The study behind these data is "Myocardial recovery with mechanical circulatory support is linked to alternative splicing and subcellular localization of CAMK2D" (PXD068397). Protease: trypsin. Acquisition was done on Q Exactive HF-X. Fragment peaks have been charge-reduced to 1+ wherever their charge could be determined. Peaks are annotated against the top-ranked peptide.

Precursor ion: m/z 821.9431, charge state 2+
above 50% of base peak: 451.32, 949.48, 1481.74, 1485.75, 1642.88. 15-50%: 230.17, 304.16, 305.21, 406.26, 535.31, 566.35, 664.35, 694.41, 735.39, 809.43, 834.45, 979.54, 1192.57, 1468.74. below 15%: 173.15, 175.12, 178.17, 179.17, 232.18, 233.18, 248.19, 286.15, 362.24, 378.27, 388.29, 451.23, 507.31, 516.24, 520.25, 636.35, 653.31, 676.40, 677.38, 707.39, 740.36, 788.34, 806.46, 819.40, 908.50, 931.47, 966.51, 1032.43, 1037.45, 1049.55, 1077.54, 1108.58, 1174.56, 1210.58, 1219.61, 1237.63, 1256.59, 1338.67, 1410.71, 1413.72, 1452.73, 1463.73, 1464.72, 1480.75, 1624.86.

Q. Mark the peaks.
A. y1 (451.32), y2 (566.35), y3 (694.41), y4 (809.43), y5 (908.50), y6 (979.54), y7 (1108.58), y8 (1237.63), b1 (406.26), b2 (535.31), b3 (664.35), b4 (735.39), b5 (834.45), b6 (949.48), b7 (1077.54), b8 (1192.57), y3-H2O (676.40), y3-NH3 (677.38), y8-H2O (1219.61), b6-H2O (931.47), b8-H2O (1174.56), a1 (378.27), a2 (507.31), a3 (636.35), a4 (707.39), a5 (806.46), a7 (1049.55), precursor (1642.88), tag ion (305.21)

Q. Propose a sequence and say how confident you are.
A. [+304.2071]-TEEAVDQDK[+304.2071] (99%)